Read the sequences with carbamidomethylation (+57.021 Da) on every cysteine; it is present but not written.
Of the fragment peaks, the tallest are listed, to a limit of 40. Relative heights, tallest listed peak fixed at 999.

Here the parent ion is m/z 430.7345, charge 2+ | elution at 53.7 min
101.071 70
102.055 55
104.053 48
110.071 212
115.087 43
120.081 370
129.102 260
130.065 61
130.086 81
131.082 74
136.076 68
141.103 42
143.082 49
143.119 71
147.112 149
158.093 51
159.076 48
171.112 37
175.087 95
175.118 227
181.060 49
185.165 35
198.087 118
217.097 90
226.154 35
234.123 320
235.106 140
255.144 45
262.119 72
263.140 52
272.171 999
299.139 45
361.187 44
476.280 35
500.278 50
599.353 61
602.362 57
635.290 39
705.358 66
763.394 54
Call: NFVIDPR
Posterior probability: 90%
Formula: C39H61N11O11
Monoisotopic mass: 859.4552 Da
Backbone bonds with an ion: 4 of 6
Taxon: Cupriavidus metallidurans
Observed mass: 859.454 Da
Identified fragments:
101.071 70 ?
102.055 55 ?
104.053 48 ?
110.071 212 ?
115.087 43 ?
120.081 370 imm(F)
129.102 260 ?
130.065 61 ?
130.086 81 ?
131.082 74 ?
136.076 68 ?
141.103 42 ?
143.082 49 ?
143.119 71 ?
147.112 149 ?
158.093 51 y(1)-NH3
159.076 48 ?
171.112 37 ?
175.087 95 ?
175.118 227 y(1)
181.060 49 ?
185.165 35 ?
198.087 118 ?
217.097 90 ?
226.154 35 ?
234.123 320 a(2)
235.106 140 ?
255.144 45 y(2)-NH3
262.119 72 b(2)
263.140 52 ?
272.171 999 y(2)
299.139 45 ?
361.187 44 b(3)
476.280 35 ?
500.278 50 y(4)
599.353 61 y(5)
602.362 57 ?
635.290 39 ?
705.358 66 ?
763.394 54 ?

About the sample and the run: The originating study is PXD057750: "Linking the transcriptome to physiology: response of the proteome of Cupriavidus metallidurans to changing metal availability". The sample originates from Cupriavidus metallidurans CH34. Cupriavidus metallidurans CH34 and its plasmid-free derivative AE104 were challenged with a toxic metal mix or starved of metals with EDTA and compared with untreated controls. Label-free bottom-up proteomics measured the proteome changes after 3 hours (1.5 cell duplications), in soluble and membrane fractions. Recorded for this sample: medium: Tris-buffered mineral salt medium with sodium gluconate. The proteins were cleaved with trypsin. Mass spectrometer Orbitrap Exploris 480, fragmentation HCD.